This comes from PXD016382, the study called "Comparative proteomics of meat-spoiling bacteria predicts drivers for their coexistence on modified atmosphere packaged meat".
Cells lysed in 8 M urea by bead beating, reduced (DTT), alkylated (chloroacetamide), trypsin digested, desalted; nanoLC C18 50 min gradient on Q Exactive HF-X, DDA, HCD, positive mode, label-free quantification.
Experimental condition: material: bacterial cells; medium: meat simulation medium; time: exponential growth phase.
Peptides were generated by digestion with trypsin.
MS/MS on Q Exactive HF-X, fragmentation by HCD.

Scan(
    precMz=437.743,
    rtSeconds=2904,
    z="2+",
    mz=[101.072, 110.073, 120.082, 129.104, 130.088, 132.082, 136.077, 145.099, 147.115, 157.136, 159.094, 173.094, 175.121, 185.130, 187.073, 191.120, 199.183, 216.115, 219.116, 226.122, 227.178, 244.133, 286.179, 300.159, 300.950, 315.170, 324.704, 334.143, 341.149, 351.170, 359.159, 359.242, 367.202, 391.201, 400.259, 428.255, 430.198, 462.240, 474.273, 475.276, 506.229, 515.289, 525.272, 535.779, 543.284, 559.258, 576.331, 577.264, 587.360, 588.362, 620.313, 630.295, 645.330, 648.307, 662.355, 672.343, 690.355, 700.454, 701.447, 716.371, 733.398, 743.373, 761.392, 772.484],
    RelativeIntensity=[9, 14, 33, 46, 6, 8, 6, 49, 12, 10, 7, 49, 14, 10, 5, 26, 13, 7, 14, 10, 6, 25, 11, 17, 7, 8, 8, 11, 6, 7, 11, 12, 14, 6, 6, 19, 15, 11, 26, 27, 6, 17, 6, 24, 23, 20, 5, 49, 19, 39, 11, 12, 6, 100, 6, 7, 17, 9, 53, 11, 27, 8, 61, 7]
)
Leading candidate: DLAAIM[+15.9949]PK
Est. probability: 40%
Other candidates: IIGEWEK, probability 10%
Peak labels under the best match:
  129.10 y1-H2O
  130.09 y1-NH3
  147.12 y1
  244.13 y4-NH3(2+)
  300.16 b3
  315.17 y6-NH3(2+)
  391.20 y3